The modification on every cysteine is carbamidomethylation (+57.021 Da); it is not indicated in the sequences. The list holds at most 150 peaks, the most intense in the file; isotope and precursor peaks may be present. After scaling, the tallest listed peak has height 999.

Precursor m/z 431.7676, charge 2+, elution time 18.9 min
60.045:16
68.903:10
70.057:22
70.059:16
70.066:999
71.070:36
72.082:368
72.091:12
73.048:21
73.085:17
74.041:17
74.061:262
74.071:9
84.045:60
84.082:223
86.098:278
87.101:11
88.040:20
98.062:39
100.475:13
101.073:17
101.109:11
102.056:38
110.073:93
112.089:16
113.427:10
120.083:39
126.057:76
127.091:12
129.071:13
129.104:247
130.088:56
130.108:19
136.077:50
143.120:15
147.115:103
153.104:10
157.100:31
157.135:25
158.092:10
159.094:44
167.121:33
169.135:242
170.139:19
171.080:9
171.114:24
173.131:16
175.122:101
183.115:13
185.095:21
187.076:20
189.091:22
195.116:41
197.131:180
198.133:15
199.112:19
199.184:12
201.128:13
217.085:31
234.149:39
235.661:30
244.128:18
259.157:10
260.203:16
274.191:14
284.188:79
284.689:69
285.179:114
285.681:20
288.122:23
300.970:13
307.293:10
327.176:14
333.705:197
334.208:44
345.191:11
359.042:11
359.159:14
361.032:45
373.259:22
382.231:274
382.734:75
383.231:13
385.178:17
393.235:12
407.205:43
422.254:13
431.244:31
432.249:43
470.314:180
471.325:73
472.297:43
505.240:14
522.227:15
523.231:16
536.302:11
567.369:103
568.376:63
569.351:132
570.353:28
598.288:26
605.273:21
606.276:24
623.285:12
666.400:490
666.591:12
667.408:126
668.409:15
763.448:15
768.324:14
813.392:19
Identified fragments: 175.122 y1, 274.191 y2, 472.297 y4, 569.351 y5, 285.179 y5^2, 666.400 y6, 333.705 y6^2, 763.448 y7, 382.231 y7^2, 197.131 b2, 158.092 y1-NH3, 169.135 a2, 167.121 int(PP-CO), 171.114 int(PT-CO), 173.131 int(TV-CO), 183.115 int(TV-H2O), 195.116 int(PP), 199.112 int(PT), 201.128 int(TV), 70.066 immonium P, 72.082 immonium V, 74.061 immonium T, 112.089 immonium R-NH3, 71.070 immonium P iso1, 73.085 immonium V iso1, 170.139 a2 iso1, 198.133 b2 iso1, 285.681 y5^2 iso1, 334.208 y6^2 iso1, 382.734 y7^2 iso1, 570.353 y5 iso1, 667.408 y6 iso1, 668.409 y6 iso2
Ranking:
1. VPPPPTVR, 0.85
2. VPPPTPVR, 0.15
The evidence is split between these peptides.
Calculated monoisotopic mass: 861.5072 Da
Share of listed intensity explained: 57%
Cleavages seen: 6 of 7
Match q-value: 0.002
Protein: KH domain-containing, RNA-binding, signal transduction-associated protein 1 (KHDRBS1, Q07666)
Residues: 333-340
Neutral mass: 861.521 Da
Cleavage: one end was not made by the enzyme

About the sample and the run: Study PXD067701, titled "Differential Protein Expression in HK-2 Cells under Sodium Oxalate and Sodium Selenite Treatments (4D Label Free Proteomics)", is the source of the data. Species sampled: Homo sapiens. The sample: strain: HK-2; material: cells; treatment: sodium oxalate. The digesting enzyme was trypsin. Run on Q Exactive, fragmented with HCD.